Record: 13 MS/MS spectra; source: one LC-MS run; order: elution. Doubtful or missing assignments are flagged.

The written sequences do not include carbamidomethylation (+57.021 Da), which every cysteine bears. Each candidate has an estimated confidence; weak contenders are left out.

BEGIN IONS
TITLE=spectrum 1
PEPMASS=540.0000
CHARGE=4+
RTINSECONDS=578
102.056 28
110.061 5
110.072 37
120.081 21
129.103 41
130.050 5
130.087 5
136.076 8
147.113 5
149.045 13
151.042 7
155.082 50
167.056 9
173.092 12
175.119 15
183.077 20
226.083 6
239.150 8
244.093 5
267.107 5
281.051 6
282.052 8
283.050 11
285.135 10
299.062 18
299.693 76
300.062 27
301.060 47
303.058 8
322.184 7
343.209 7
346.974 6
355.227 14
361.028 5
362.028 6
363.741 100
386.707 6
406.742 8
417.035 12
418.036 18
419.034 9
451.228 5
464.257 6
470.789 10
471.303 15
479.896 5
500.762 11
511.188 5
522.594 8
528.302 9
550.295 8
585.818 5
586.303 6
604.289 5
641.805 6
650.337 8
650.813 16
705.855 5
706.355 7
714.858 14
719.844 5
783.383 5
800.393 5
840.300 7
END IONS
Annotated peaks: 147.113 is y(1) +K; 471.303 is y(4) +PAR; 363.741 is y(6)^2+ +VR; 470.789 is y(8)^2+ +VD; 528.302 is y(9)^2+ +D; 585.818 is y(10)^2+ +D; 650.337 is y(11)^2+ +E; 714.858 is y(12)^2+ +E; 783.383 is y(13)^2+ +H; 522.594 is y(13)^3+; 129.103 is y(1)-18; 130.087 is y(1)-17; 355.227 is y(6)-17^2+; 705.855 is y(12)-18^2+; 183.077 is b(2)-18; 102.056 is a(1); 173.092 is a(2); 110.072 is H immonium; 120.081 is F immonium; 706.355 is y(12)-18^2+ iso1
Peptide: EAEN[Deamidated]FHEEDDVDVRPARK
Match probability: 95%
Next best: n/a

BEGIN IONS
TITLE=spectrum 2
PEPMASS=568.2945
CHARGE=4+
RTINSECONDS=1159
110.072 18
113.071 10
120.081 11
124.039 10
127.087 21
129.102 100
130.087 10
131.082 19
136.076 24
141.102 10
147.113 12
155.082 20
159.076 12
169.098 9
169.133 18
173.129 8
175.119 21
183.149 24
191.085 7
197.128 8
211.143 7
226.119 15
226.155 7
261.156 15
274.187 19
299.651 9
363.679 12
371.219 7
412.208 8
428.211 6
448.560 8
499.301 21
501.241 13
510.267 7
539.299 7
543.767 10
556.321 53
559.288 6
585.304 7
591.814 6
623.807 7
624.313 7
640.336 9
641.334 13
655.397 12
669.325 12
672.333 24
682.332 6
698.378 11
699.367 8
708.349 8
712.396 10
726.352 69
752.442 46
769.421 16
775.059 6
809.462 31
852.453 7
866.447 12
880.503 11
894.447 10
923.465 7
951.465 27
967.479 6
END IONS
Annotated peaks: 147.113 is y(1) +K; 261.156 is y(2) +N; 131.082 is y(2)^2+; 712.396 is y(6); 769.421 is y(7) +G; 623.807 is y(11)^2+; 672.333 is y(12)^2+ +P; 448.560 is y(12)^3+; 159.076 is b(2) +AS; 129.102 is y(1)-18; 130.087 is y(1)-17; 852.453 is y(8)-64; 967.479 is y(9)-64; 640.336 is y(12)-64^2+; 726.352 is b(7)-17; 363.679 is b(7)-17^2+; 428.211 is int PSKD; 585.304 is int PIKMD; 624.313 is y(11)^2+ iso1
Peptide: ASPIKMDLAPSKDM[Oxidation]GPPKENK
Match probability: 90%
Next best: n/a

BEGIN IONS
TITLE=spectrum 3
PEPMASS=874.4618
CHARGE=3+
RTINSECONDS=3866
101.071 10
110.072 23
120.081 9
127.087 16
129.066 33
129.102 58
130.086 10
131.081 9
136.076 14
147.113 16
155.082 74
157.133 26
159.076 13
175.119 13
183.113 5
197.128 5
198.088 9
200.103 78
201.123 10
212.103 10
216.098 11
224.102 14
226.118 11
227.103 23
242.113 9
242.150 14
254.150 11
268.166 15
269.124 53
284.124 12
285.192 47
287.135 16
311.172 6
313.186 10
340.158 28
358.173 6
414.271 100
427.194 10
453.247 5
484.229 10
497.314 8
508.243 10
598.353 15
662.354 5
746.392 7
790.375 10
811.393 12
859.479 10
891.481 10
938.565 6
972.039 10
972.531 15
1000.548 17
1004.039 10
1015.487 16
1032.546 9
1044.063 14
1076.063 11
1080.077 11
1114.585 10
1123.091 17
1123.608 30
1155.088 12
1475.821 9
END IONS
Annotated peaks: 147.113 is y(1) +K; 414.271 is y(4) +PGI; 662.354 is y(6) +TM[Oxidation]; 1004.039 is y(19)^2+; 1032.546 is y(20)^2+ +G; 1076.063 is y(21)^2+ +S; 1155.088 is y(23)^2+ +SA; 129.066 is b(2) +AG; 200.103 is b(3) +A; 313.186 is b(4) +I; 129.102 is y(1)-18; 130.086 is y(1)-17; 598.353 is y(6)-64; 938.565 is y(9)-64; 972.039 is y(19)-64^2+; 1000.548 is y(20)-64^2+; 1044.063 is y(21)-64^2+; 453.247 is b(6)-18; 101.071 is a(2); 285.192 is a(4); 198.088 is int ASG-18; 216.098 is int ASG; 224.102 is int SGP-18; 242.113 is int SGP; 242.150 is int GAI; 268.166 is int PGI; 284.124 is int GPE; 110.072 is H immonium
Peptide: AGAISASGPELQGAGHSKLQVTM[Oxidation]PGIK
Match probability: 90%
Next best: n/a

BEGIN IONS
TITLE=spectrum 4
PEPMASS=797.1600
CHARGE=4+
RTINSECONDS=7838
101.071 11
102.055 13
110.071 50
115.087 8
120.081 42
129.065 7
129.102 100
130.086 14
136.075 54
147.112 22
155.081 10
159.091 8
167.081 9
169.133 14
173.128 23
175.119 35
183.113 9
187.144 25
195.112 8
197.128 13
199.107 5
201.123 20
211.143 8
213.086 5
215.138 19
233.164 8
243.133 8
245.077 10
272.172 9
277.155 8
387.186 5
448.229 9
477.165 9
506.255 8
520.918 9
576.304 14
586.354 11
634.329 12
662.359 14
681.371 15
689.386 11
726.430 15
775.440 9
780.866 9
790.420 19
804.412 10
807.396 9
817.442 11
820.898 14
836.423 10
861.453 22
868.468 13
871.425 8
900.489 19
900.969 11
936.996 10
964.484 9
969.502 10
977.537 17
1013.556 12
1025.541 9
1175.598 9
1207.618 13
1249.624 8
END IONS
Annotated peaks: 175.119 is y(1) +R; 576.304 is y(5); 689.386 is y(6) +L; 817.442 is y(7) +Q; 964.484 is y(8) +M[Oxidation]; 836.423 is y(14)^2+; 900.489 is y(15)^2+ +K; 1025.541 is y(17)^2+ +IH; 1249.624 is b(11); 868.468 is y(15)-64^2+; 199.107 is b(2)-17; 387.186 is int DVTA; 101.071 is Q immonium; 102.055 is E immonium; 110.071 is H immonium; 136.075 is Y immonium
Peptide: KSLEDVTAEYIHKAEHEKLM[Oxidation]QLTNVSR
Match probability: 90%
Next best: n/a

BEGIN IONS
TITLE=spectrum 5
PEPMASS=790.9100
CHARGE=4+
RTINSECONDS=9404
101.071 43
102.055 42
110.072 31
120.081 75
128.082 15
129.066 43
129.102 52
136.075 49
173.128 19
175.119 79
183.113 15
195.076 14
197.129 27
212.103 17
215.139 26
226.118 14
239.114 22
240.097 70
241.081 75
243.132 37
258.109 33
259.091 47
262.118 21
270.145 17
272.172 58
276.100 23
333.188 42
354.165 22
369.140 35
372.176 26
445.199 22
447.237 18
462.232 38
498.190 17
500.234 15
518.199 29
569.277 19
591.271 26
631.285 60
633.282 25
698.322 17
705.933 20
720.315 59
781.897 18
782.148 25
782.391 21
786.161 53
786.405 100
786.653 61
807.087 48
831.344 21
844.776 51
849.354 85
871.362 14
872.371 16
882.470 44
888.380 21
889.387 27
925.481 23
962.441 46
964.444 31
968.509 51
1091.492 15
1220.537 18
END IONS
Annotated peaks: 175.119 is y(1) +R; 569.277 is y(4) +EQH; 698.322 is y(5) +E; 807.087 is y(19)^3+; 844.776 is y(20)^3+ +L; 882.470 is y(21)^3+ +L; 925.481 is y(22)^3+ +E; 968.509 is y(23)^3+ +E; 239.114 is b(2)-18; 240.097 is b(2)-17; 369.140 is b(3)-17; 498.190 is b(4)-17; 782.391 is b(13)-18^2+; 101.071 is a(1); 786.161 is prec-18^4+; 786.405 is prec-17^4+; 354.165 is int EEL-18; 372.176 is int EEL; 500.234 is int QEEL; 102.055 is E immonium; 110.072 is H immonium; 786.653 is prec-17^4+ iso1
Peptide: QQEELLAEENQRLREQLQLLEEQHR via the M+1 peak
Match probability: 85%
Next best: something else (confidence 15%)

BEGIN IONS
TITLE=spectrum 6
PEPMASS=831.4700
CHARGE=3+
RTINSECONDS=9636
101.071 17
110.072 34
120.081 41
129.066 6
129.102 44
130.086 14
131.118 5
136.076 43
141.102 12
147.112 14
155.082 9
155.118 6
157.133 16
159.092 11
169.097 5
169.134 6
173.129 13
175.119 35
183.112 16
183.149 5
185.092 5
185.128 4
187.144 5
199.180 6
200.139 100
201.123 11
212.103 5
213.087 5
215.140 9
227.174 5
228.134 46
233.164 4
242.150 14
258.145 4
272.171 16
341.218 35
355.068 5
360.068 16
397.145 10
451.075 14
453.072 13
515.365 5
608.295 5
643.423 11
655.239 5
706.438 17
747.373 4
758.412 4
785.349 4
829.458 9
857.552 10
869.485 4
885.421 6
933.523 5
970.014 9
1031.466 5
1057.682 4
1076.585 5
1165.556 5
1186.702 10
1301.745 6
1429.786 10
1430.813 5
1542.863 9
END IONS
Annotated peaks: 175.119 is y(1) +R; 515.365 is y(4) +LVK; 643.423 is y(5) +Q; 857.552 is y(7) +TL; 1057.682 is y(9) +SL; 1186.702 is y(10) +E; 1301.745 is y(11) +D; 1429.786 is y(12) +Q; 1542.863 is y(13) +L; 970.014 is y(17)^2+; 228.134 is b(2) +NI; 341.218 is b(3) +L; 200.139 is a(2); 397.145 is int SDGH; 101.071 is Q immonium; 110.072 is H immonium
Peptide: NILLVSDGHLQDESLTLQLVKR via the M+1 peak
Match probability: 90%
Next best: n/a

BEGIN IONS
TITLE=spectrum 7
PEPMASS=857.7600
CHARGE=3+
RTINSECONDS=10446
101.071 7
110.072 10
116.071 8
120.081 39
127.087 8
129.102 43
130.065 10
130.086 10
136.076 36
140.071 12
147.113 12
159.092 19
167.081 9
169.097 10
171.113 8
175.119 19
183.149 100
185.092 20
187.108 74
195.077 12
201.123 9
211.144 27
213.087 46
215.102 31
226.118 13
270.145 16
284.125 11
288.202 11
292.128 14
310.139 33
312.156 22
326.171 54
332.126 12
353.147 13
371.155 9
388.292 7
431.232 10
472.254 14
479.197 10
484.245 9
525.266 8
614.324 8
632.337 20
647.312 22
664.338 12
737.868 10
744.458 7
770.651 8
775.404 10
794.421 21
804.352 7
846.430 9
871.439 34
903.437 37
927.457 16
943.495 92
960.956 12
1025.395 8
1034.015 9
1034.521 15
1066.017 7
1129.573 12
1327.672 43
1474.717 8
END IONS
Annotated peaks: 175.119 is y(1) +R; 431.232 is y(3) +QQ; 647.312 is y(5) +SE; 775.404 is y(6) +K; 846.430 is y(7) +A; 943.495 is y(8) +P; 472.254 is y(8)^2+; 1129.573 is y(9) +W; 1327.672 is y(11) +PT; 664.338 is y(11)^2+; 1474.717 is y(12) +F; 737.868 is y(12)^2+; 903.437 is y(15)^2+ +PSM[Oxidation]; 960.956 is y(16)^2+ +D; 1066.017 is y(18)^2+ +PI; 871.439 is y(15)-64^2+; 1034.015 is y(18)-64^2+; 213.087 is b(2)-18; 310.139 is b(3)-18; 326.171 is int PID; 332.126 is int PSM[Oxidation]; 479.197 is int PSM[Oxidation]F; 101.071 is Q immonium; 120.081 is F immonium; 159.092 is W immonium; 1034.521 is y(18)-64^2+ iso1
Peptide: ETPLPIDPSM[Oxidation]FPTWPAKSEQQR
Match probability: 99%
Next best: n/a

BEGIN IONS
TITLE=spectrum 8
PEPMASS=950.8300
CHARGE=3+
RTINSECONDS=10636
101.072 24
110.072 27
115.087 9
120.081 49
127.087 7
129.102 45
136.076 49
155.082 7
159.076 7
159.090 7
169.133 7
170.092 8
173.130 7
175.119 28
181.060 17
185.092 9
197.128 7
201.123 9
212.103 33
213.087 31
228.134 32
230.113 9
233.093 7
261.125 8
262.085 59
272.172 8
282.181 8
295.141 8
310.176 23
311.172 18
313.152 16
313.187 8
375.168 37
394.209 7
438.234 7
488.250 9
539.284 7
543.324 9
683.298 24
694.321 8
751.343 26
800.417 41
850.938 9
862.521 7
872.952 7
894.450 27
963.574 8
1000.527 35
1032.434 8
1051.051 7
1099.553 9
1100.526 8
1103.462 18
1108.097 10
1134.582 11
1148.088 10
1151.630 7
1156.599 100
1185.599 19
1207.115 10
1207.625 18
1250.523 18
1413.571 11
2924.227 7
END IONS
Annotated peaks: 175.119 is y(1) +R; 272.172 is y(2) +P; 543.324 is y(5) +GLT; 800.417 is y(8) +GAE; 850.938 is y(16)^2+; 894.450 is y(17)^2+ +S; 1000.527 is y(19)^2+ +VL; 1051.051 is y(20)^2+ +T; 1156.599 is y(22)^2+ +PN; 1207.115 is y(23)^2+ +T; 310.176 is b(3) +[Gln->pyro-Glu]-QVV; 438.234 is b(4) +Q; 539.284 is b(5) +T; 1099.553 is y(21)-17^2+; 1148.088 is y(22)-17^2+; 282.181 is a(3); 295.141 is int TPN-18; 313.152 is int TPN; 101.072 is Q immonium; 120.081 is F immonium; 1207.625 is y(23)^2+ iso1
Peptide: [Gln->pyro-Glu]-QVVQTPNTVLSTPFRTPSNGAEGLTPR
Match probability: 90%
Next best: n/a

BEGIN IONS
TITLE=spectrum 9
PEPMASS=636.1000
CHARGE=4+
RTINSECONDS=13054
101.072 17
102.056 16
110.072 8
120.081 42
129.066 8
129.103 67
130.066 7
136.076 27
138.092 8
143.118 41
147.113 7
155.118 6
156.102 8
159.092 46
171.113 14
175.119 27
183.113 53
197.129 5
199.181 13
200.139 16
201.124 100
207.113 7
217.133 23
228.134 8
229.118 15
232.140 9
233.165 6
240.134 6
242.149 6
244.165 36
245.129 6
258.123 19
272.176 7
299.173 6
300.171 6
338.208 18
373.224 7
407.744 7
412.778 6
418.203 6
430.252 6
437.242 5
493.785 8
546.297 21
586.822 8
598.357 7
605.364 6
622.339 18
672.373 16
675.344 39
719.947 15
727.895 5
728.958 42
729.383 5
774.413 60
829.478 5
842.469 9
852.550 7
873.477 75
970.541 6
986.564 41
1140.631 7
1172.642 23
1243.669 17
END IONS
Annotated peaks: 175.119 is y(1) +R; 418.203 is y(3) +NE; 546.297 is y(4) +K; 675.344 is y(5) +E; 774.413 is y(6) +V; 873.477 is y(7) +V; 437.242 is y(7)^2+; 986.564 is y(8) +L; 493.785 is y(8)^2+; 1172.642 is y(9) +W; 586.822 is y(9)^2+; 1243.669 is y(10) +A; 622.339 is y(10)^2+; 970.541 is y(17)^2+; 229.118 is b(2) +EV; 102.056 is a(1); 201.124 is a(2); 143.118 is int GL-28; 171.113 is int GL; 197.129 is int VP; 200.139 is int QV-28; 217.133 is int PF-28; 228.134 is int QV; 242.149 is int LQ; 245.129 is int PF; 258.123 is int AW; 272.176 is int WL-28; 299.173 is int GLQ; 300.171 is int WL; 373.224 is int PFK; 672.373 is int PFKGLE; 101.072 is Q immonium; 120.081 is F immonium; 159.092 is W immonium
Peptide: EVPFKGLEGLQVAWLVVEKNER via the M+1 peak
Match probability: 55%
Next best: EVPFKGLEGLQ[Deamidated]VAWLVVEKNER (confidence 35%)
A deamidated peptide is hard to tell from a heavier isotope of the unmodified one.

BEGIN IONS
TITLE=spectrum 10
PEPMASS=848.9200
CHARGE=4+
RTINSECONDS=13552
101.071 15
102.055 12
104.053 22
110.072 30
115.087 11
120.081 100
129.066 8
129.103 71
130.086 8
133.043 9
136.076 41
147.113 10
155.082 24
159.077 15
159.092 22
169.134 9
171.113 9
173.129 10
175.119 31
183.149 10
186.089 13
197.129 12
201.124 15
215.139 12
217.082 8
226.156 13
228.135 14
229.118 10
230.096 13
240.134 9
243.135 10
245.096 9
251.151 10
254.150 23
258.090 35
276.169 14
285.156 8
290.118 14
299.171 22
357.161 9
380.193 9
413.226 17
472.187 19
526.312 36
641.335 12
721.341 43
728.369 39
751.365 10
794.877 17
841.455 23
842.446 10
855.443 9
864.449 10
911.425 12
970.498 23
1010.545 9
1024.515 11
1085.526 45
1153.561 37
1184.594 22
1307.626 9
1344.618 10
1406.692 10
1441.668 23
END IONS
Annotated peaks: 175.119 is y(1) +R; 276.169 is y(2) +T; 413.226 is y(3) +H; 526.312 is y(4) +I; 641.335 is y(5) +D; 728.369 is y(6) +S; 841.455 is y(7) +L; 970.498 is y(8) +E; 1085.526 is y(9) +D; 1184.594 is y(10) +V; 1344.618 is y(11) +C; 1441.668 is y(12) +P; 721.341 is y(12)^2+; 794.877 is y(13)^2+ +F; 159.077 is b(2) +TG; 290.118 is b(3) +M; 911.425 is b(8); 1024.515 is b(9) +L; 1153.561 is b(10) +E; 1307.626 is b(12) +PG; 1406.692 is b(13) +V; 155.082 is int PG; 171.113 is int GL; 173.129 is int LS-28; 186.089 is int QG; 201.124 is int LS; 215.139 is int LE-28; 228.135 is int VQ; 229.118 is int DI; 230.096 is int PC-28; 243.135 is int LE; 251.151 is int LH; 254.150 is int PGV; 258.090 is int PC; 285.156 is int VQG; 299.171 is int QGL; 357.161 is int PCV; 380.193 is int ELH; 472.187 is int PCVD; 101.071 is Q immonium; 102.055 is E immonium; 104.053 is M immonium; 110.072 is H immonium; 120.081 is F immonium; 133.043 is C(cam) immonium
Peptide: TGMLEELHLEPGVVQGLFPCVDELSDIHTR via the M+1 peak
Match probability: 55%
Next best: TGMLEELHLEPGVVQ[Deamidated]GLFPCVDELSDIHTR (confidence 30%)
A deamidated peptide is hard to tell from a heavier isotope of the unmodified one.

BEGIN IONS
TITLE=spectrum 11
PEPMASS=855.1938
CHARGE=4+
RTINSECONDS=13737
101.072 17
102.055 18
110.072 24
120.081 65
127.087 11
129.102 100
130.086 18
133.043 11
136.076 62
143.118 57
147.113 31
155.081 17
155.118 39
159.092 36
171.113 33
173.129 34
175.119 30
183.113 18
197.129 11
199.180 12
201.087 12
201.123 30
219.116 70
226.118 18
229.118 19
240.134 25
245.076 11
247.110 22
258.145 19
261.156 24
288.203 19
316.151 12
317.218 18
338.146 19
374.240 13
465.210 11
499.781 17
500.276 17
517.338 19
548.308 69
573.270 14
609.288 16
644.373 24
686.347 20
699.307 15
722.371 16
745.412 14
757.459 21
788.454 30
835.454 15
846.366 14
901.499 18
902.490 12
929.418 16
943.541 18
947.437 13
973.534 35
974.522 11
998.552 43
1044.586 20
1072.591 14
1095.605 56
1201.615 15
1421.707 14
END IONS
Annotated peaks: 147.113 is y(1) +K; 261.156 is y(2) +N; 374.240 is y(3) +L; 745.412 is y(6) +EEL; 901.499 is y(8) +GV; 998.552 is y(9) +P; 499.781 is y(9)^2+; 1095.605 is y(10) +P; 548.308 is y(10)^2+; 171.113 is b(2) +AV; 129.102 is y(1)-18; 130.086 is y(1)-17; 143.118 is a(2); 240.134 is int IGS-18; 258.145 is int IGS; 573.270 is int WEKE; 609.288 is int PPGVEE; 101.072 is Q immonium; 102.055 is E immonium; 136.076 is Y immonium; 159.092 is W immonium
Peptide: AVIGSTYM[Oxidation]LTQDEVLWEKELPPGVEELLNK
Match probability: 90%
Next best: n/a

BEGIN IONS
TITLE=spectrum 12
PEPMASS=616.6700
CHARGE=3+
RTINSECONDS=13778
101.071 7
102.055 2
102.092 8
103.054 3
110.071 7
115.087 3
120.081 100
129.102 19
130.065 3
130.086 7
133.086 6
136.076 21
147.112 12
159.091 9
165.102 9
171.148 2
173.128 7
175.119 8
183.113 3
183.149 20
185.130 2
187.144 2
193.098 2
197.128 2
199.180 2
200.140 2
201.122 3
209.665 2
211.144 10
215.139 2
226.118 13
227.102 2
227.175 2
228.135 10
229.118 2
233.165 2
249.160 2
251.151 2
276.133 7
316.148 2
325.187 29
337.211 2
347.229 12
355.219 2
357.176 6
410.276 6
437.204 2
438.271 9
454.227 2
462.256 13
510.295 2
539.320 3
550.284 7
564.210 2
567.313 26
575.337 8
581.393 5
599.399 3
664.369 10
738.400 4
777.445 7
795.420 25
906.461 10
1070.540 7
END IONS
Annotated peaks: 147.112 is y(1) +K; 347.229 is y(3) +SL; 462.256 is y(4) +D; 575.337 is y(5) +I; 738.400 is y(6) +Y; 795.420 is y(7) +G; 1070.540 is y(9) +FQ; 211.144 is b(2) +PI; 325.187 is b(3) +N; 438.271 is b(4) +L; 567.313 is b(5) +E; 664.369 is b(6) +P; 777.445 is b(7) +I; 129.102 is y(1)-18; 130.086 is y(1)-17; 906.461 is y(8)-17; 550.284 is b(5)-17; 183.149 is a(2); 410.276 is a(4); 539.320 is a(5); 173.128 is int SL-28; 183.113 is int SL-18; 200.140 is int IN-28; 201.122 is int SL; 227.102 is int EP; 228.135 is int IN; 229.118 is int ID; 276.133 is int FQ; 316.148 is int IDS; 357.176 is int NLE; 454.227 is int NLEP; 101.071 is Q immonium; 102.055 is E immonium; 120.081 is F immonium; 136.076 is Y immonium
Peptide: PINLEPIFQGYIDSLK via the M+1 peak
Match probability: 90%
Next best: n/a

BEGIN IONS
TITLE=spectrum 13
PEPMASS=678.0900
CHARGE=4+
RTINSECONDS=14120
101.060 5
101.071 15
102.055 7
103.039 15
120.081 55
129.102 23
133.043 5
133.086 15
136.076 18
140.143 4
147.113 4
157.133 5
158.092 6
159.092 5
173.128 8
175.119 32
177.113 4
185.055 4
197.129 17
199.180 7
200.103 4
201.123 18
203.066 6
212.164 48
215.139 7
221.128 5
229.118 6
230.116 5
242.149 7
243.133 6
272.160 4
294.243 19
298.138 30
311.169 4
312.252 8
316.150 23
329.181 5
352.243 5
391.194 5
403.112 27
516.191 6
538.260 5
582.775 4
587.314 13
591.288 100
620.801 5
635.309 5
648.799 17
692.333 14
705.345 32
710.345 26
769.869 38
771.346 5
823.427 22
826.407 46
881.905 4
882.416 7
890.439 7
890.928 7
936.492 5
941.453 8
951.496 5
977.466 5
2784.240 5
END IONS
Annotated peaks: 175.119 is y(1) +R; 391.194 is y(3) +SE; 538.260 is y(4) +F; 635.309 is y(5) +P; 692.333 is y(6) +G; 591.288 is y(10)^2+; 648.799 is y(11)^2+ +D; 705.345 is y(12)^2+ +L; 769.869 is y(13)^2+ +E; 826.407 is y(14)^2+ +L; 890.928 is y(15)^2+ +Q[Deamidated]; 941.453 is y(16)^2+ +T; 203.066 is b(2) +DS; 316.150 is b(3) +L; 158.092 is y(1)-17; 582.775 is y(10)-17^2+; 882.416 is y(15)-17^2+; 185.055 is b(2)-18; 298.138 is b(3)-18; 173.128 is int SL-28; 201.123 is int SL; 215.139 is int Q[Deamidated]L-28; 229.118 is int LD; 242.149 is int IQ; 243.133 is int Q[Deamidated]L; 272.160 is int SLA; 311.169 is int IQS-18; 329.181 is int IQS; 101.071 is Q immonium; 102.055 is E immonium; 120.081 is F immonium
Peptide: DSLIQSLATQ[Deamidated]LELDGFERGPFSER
Match probability: 90%
Next best: DSLIQ[Deamidated]SLATQLELDGFERGPFSER (confidence 5%)
The site of the modification is ambiguous.

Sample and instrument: The sample was taken from Homo sapiens. Conditions of this sample: material: primary fibroblasts; treatment: untreated control; extract: nuclear protein fraction; method: LC-MS/MS Q Exactive, data-dependent, label-free. Proteins were digested with trypsin. Spectra were acquired by HCD fragmentation.